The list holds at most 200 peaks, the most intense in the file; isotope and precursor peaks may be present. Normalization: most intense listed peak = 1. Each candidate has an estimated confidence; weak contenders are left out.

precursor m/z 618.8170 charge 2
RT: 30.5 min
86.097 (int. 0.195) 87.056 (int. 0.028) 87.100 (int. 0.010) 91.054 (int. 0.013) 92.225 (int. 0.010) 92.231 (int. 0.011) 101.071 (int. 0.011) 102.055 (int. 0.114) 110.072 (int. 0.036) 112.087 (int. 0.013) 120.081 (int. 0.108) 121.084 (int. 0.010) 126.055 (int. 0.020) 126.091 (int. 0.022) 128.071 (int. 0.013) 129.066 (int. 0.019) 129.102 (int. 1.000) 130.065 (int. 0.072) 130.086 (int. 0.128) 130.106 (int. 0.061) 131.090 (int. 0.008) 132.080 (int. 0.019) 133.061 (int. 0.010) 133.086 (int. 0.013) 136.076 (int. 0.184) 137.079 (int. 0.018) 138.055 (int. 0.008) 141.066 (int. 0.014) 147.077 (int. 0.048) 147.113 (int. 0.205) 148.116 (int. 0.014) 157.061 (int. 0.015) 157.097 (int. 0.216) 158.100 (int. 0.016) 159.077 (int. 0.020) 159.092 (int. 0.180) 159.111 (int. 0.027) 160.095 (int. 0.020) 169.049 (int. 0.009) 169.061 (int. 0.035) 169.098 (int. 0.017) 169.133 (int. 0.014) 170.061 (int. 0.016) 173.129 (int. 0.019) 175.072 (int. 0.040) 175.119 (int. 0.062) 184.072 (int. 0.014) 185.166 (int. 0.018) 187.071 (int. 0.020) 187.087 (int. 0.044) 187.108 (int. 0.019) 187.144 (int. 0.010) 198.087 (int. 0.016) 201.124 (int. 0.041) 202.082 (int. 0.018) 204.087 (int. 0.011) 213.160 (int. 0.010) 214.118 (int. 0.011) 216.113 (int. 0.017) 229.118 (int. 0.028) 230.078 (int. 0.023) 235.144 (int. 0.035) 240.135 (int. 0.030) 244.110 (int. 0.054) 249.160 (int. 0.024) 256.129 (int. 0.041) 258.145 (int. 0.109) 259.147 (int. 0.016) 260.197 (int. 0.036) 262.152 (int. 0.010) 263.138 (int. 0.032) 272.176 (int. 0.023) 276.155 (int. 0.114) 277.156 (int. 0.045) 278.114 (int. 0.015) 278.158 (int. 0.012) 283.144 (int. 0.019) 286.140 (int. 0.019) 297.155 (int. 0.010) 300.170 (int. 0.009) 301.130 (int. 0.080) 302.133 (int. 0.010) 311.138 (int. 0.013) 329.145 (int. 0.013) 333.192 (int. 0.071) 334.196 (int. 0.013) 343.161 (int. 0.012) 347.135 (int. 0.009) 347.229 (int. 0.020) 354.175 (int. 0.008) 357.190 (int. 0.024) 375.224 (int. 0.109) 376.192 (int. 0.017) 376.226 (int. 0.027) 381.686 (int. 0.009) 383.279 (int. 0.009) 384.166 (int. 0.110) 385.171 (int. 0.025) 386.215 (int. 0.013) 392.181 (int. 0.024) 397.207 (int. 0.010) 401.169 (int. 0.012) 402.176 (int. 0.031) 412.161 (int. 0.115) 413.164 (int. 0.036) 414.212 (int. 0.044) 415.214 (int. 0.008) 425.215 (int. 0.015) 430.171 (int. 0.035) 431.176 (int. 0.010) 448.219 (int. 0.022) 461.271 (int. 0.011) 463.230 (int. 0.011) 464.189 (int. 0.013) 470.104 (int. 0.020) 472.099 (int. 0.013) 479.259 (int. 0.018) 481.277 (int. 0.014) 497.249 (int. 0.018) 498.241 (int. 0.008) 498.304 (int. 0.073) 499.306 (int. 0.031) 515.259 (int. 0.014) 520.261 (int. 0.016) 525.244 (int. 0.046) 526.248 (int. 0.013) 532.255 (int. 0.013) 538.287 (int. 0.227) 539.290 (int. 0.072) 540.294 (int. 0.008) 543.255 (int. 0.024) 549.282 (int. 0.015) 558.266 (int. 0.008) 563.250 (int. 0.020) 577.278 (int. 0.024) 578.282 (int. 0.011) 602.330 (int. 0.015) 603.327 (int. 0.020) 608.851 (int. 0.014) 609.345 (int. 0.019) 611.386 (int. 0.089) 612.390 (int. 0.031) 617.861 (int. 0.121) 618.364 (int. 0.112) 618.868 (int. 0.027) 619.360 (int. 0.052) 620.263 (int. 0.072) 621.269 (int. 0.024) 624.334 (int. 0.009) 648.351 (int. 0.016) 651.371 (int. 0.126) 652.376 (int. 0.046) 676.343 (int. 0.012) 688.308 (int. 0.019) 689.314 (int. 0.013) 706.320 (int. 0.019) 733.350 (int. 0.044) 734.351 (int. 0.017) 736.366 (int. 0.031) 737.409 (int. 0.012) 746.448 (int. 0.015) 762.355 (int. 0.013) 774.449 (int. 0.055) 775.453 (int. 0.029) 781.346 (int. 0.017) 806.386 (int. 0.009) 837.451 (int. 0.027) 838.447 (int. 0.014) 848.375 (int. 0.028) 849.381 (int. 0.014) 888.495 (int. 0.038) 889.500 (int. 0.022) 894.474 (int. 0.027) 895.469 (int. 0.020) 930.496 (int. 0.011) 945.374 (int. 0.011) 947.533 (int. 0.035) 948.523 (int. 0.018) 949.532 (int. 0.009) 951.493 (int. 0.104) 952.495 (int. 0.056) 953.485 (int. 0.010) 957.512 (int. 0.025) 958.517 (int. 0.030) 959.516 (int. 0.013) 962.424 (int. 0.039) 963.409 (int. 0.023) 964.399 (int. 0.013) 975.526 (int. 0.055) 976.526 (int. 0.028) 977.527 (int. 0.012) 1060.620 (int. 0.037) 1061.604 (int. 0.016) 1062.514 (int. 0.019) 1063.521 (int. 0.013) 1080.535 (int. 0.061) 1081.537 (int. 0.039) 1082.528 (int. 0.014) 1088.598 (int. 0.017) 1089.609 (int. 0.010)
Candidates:
#1 GVEGGWIYVEK	almost certain
Chemical formula: C58H85N13O17; Calculated monoisotopic mass: 1235.6186 Da; Explained intensity: 54%; Cleavages seen: 9 of 10; Organism: Drosophila melanogaster
Assignments:
* 86.097 = immonium L/I
* 87.100 = immonium L/I isotope
* 102.055 = immonium E
* 129.102 = a2
* 130.086 = y1-NH3
* 130.106 = a2 isotope
* 131.090 = y1-NH3 isotope
* 136.076 = immonium Y
* 137.079 = immonium Y isotope
* 147.113 = y1
* 148.116 = y1 isotope
* 157.097 = b2
* 158.100 = b2 isotope
* 159.077 = EG-CO internal
* 159.092 = immonium W
* 160.095 = immonium W isotope
* 169.061 = EG-H2O internal
* 187.071 = EG internal
* 201.124 = VE-CO internal
* 216.113 = GW-CO internal
* 229.118 = VE internal
* 235.144 = YV-CO internal
* 244.110 = GW internal
* 249.160 = IY-CO internal
* 258.145 = a3
* 259.147 = a3 isotope
* 263.138 = YV internal
* 272.176 = WI-CO internal
* 276.155 = y2
* 277.156 = IY internal
* 278.158 = IY internal isotope
* 286.140 = b3
* 300.170 = WI internal
* 301.130 = GGW internal
* 302.133 = GGW internal isotope
* 343.161 = b4
* 357.190 = GWI internal
* 375.224 = y3
* 376.226 = IYV internal
* 392.181 = YVE internal
* 414.212 = GGWI internal
* 415.214 = GGWI internal isotope
* 430.171 = EGGW internal
* 431.176 = EGGW internal isotope
* 532.255 = y9-NH3^2+
* 538.287 = y4
* 539.290 = y4 isotope
* 540.294 = y4 2nd isotope
* 651.371 = y5
* 652.376 = y5 isotope
* 837.451 = y6
* 838.447 = y6 isotope
* 894.474 = y7
* 895.469 = y7 isotope
* 951.493 = y8
* 952.495 = y8 isotope
* 1080.535 = y9
* 1081.537 = y9 isotope
Probable co-eluting peptide: RILDIYNSLK (2+, m/z 617.86): y2 260.197, y3 347.229, b3 383.279, y4 461.271, b4 498.304, b5 611.386, y5 624.334, b6 774.449, b7 888.495, b8 975.526

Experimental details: The sample was obtained from Drosophila melanogaster. The protease here was trypsin. The peptide ions were fragmented by HCD; the mass spectrometer was Q Exactive.